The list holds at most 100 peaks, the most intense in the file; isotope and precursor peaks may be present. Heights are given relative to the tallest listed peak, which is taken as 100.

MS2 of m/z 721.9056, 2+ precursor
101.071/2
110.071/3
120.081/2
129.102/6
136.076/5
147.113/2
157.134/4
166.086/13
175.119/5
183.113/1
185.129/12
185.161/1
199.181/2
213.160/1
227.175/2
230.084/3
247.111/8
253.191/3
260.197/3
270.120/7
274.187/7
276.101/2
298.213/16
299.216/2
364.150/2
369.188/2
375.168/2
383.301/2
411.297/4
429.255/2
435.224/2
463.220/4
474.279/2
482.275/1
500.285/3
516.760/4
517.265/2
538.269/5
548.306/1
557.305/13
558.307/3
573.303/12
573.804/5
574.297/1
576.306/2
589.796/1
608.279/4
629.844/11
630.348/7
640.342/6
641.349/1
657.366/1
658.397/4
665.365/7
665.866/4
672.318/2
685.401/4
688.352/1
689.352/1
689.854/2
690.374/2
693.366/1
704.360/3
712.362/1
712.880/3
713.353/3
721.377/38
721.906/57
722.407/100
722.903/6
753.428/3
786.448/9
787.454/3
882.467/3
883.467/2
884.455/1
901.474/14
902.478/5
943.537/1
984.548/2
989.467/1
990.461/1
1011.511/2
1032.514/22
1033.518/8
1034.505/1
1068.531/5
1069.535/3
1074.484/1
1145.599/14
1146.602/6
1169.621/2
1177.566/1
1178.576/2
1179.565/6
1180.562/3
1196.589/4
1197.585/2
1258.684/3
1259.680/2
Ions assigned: 175.12 -> y1 +R, 274.19 -> y2 +V, 500.29 -> y4 +PE, 557.31 -> y5 +G, 685.40 -> y6 +K, 786.45 -> y7 +T, 901.47 -> y8 +D, 1032.51 -> y9 +M, 516.76 -> y9++, 1145.60 -> y10 +L, 573.30 -> y10++, 1258.68 -> y11 +I, 629.84 -> y11++, 665.37 -> y12++ +A, 185.13 -> b2 +IA, 298.21 -> b3 +I, 411.30 -> b4 +L, 657.37 -> b6 +MD, 943.54 -> b9 +TKG, 1169.62 -> b11 +PE, 482.28 -> y4-H2O, 884.46 -> y8-NH3, 576.31 -> b11-H2O++, 157.13 -> a2, 383.30 -> a4, 721.91 -> p++, 199.18 -> internal IL-CO, 227.18 -> internal IL, 429.26 -> internal AILM, 299.22 -> b3 isotope, 517.27 -> y9++ isotope, 558.31 -> y5 isotope, 573.80 -> y10++ isotope, 630.35 -> y11++ isotope, 665.87 -> y12++ isotope, 722.41 -> p++ isotope, 722.90 -> p++ 2nd isotope, 787.45 -> y7 isotope, 902.48 -> y8 isotope, 1033.52 -> y9 isotope, 1146.60 -> y10 isotope, 1259.68 -> y11 isotope
Candidates, best first:
1. IAILMDTKGPEVR (confidence 0.99)
Modifications: none
Chemical formula: C63H111N17O19S
Calculated monoisotopic mass: 1441.7963 Da
Backbone bonds with an ion: 11 of 12
Precursor neutral mass: 1441.797 Da
Looks chimeric with: VM[Oxidation]QGEEIGTLVHN, 2+, precursor 721.85. Ions: 247.11 -> b2, 270.12 -> y2, 369.19 -> y3, 375.17 -> b3, 640.34 -> y6, 753.43 -> y7, 882.47 -> y8, 1011.51 -> y9, 1068.53 -> y10, 1196.59 -> y11

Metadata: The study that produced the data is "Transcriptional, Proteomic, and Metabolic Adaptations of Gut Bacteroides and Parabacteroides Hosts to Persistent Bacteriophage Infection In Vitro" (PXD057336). Proteolysis was carried out with trypsin. Fragment spectra were generated by HCD and measured on Orbitrap Exploris 480.